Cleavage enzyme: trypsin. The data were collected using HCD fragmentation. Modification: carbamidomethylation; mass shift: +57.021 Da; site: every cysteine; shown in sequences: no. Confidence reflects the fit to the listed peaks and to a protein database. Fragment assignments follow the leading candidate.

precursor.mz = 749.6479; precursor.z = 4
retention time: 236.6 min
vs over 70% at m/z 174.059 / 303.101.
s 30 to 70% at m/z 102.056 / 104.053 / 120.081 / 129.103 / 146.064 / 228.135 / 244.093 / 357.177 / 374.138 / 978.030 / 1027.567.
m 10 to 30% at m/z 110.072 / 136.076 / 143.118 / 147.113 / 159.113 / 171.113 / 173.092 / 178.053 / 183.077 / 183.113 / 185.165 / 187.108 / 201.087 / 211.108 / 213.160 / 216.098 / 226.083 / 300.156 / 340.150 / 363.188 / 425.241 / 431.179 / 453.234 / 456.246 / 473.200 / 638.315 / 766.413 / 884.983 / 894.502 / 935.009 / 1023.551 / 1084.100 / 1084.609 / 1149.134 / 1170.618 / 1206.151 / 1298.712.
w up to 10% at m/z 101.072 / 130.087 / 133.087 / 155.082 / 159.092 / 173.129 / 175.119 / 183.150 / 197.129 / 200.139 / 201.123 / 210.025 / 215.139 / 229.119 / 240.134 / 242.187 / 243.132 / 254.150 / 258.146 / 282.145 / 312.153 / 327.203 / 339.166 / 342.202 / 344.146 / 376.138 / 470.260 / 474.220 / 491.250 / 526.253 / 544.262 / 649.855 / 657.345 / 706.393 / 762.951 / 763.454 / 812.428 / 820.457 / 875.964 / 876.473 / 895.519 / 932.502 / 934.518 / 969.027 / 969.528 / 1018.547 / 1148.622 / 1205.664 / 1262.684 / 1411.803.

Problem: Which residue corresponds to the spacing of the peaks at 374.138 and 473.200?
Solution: The step is 99.062; valine (V) has residue mass 99.068 and matches it.

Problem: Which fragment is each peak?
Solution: 147.113 y1 +K, 363.188 y3 +SE, 491.250 y4 +Q, 638.315 y5 +F, 766.413 y6 +K, 894.502 y7 +K, 1023.551 y8 +E, 1170.618 y9 +F, 1298.712 y10 +K, 649.855 y10(2+), 1411.803 y11 +L, 706.393 y11(2+), 762.951 y12(2+) +L, 820.457 y13(2+) +D, 884.983 y14(2+) +E, 934.518 y15(2+) +V, 978.030 y16(2+) +S, 1027.567 y17(2+) +V, 1084.100 y18(2+) +L, 1148.622 y19(2+) +E, 1205.664 y20(2+) +N, 174.059 b1 +[Acetyl]-M, 303.101 b2 +E, 374.138 b3 +A, 473.200 b4 +V, 129.103 y1-H2O, 130.087 y1-NH3, 258.146 y2-H2O, 173.092 y3-H2O(2+), 474.220 y4-NH3, 875.964 y14-H2O(2+), 876.473 y14-NH3(2+), 969.027 y16-H2O(2+), 969.528 y16-NH3(2+), 1018.547 y17-H2O(2+), 146.064 a1, 143.118 AV-CO internal, 159.113 VS-CO internal, 171.113 AV internal, 183.077 EA-H2O internal, 185.165 VL-CO internal, 187.108 VS internal, 200.139 LN-CO internal, 201.087 EA internal, 201.123 VE-CO internal, 211.108 VE-H2O internal, 213.160 VL internal, 215.139 EL-CO internal, 216.098 QS internal, 226.083 NE-H2O internal, 228.135 LN internal, 229.119 VE internal, 242.187 LK internal, 243.132 EL internal, 244.093 NE internal, 282.145 EAV-H2O internal, 300.156 EAV internal, 327.203 VLN internal, 339.166 LNE-H2O internal, 342.202 ELV internal, 344.146 VED internal, 357.177 LNE internal, 431.179 SVED internal, 456.246 VLNE internal, 470.260 LNEL internal, 101.072 imm. Q, 102.056 imm. E, 104.053 imm. M, 120.081 imm. F, 763.454 y12(2+) M+1, 1084.609 y18(2+) M+1, 1149.134 y19(2+) M+1

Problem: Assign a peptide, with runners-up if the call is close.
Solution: [Acetyl]-MEAVLNELVSVEDLLKFEKKFQSEK (near certain)

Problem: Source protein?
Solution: Mitochondrial fission 1 protein (FIS1, Q9Y3D6), residues 1 to 25.

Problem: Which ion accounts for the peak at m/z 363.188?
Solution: The ion y3 accounts for m/z 363.188: the last 3 residues (SEK), charge 1+.

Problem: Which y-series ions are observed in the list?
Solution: y1, y3, y4, y5, y6, y7, y8, y9, y10, y11, y12, y13, y14, y15, y16, y17, y18, y19 and y20.